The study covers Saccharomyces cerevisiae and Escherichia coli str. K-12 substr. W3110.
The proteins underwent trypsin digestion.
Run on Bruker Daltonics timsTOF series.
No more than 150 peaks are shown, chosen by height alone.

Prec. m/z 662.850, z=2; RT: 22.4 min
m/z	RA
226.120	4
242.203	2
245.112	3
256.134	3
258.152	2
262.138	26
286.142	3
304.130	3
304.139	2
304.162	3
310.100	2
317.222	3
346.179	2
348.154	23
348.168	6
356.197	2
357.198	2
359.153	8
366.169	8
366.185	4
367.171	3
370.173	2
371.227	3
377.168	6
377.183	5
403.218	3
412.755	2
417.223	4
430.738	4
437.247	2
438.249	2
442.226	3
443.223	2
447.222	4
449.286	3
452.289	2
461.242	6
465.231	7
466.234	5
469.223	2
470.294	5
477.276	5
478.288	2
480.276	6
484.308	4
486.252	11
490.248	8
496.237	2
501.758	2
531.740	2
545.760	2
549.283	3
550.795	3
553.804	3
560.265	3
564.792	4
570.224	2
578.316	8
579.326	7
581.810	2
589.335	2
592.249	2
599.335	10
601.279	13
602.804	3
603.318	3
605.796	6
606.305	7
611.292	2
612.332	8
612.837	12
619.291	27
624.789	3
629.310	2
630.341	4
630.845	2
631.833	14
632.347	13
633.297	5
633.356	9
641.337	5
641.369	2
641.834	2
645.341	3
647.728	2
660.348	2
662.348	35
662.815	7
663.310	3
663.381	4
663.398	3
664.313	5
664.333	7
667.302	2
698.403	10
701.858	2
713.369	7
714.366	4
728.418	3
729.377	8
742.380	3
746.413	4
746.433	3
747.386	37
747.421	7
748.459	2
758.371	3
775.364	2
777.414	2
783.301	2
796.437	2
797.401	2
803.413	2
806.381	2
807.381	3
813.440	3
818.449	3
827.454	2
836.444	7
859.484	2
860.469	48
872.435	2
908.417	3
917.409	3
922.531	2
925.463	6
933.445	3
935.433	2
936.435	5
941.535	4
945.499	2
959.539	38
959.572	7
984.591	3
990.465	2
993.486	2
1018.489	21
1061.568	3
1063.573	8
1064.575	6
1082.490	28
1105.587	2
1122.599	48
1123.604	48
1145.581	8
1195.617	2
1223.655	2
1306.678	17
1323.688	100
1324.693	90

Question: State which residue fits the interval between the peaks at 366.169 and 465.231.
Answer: The step is 99.062; valine (V) has residue mass 99.068 and matches it.

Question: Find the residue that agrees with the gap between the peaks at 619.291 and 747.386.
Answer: The gap is 128.095, which matches lysine (K), residue mass 128.095.

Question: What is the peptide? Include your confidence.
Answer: {"TTYVIKELN[Deamidated]DK": "near certain"}

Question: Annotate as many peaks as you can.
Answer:
precursor 1324.693
y7 860.469
y9 isotope 1123.604
y9 1122.599
y8 959.539
y6 747.386
y5 619.291
y2 262.138
b3-H2O 348.154
y5-H2O 601.279
y10 2+ isotope 612.837
internal KELN[Deamidated] 486.252
y4 490.248
y10 2+ 612.332
b3 366.169
y6-H2O 729.377
y3-H2O 359.153
b9 1063.573
b5 578.316
b4 465.231
y8 2+ 480.276
y3 377.168
b9 isotope 1064.575
internal VIKE 470.294
y8-H2O 941.535
internal IKEL 484.308
b4-H2O 447.222
y7 2+ 430.738
y2-NH3 245.112
b3 isotope 367.171
internal IKE 371.227
y10-H2O 2+ 603.318
y10 1223.655

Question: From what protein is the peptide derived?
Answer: D-galactose/methyl-galactoside binding periplasmic protein MglB (mglB, P0AEE5, Escherichia coli), residues 182 to 192.

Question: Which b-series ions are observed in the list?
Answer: b3, b4, b5 and b9.

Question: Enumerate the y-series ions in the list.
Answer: y2, y3, y4, y5, y6, y7, y8, y9 and y10.

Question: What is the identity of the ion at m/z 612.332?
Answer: For m/z 612.332, the assignment is y10 2+: the last 10 residues (TYVIKELNDK), charge 2+.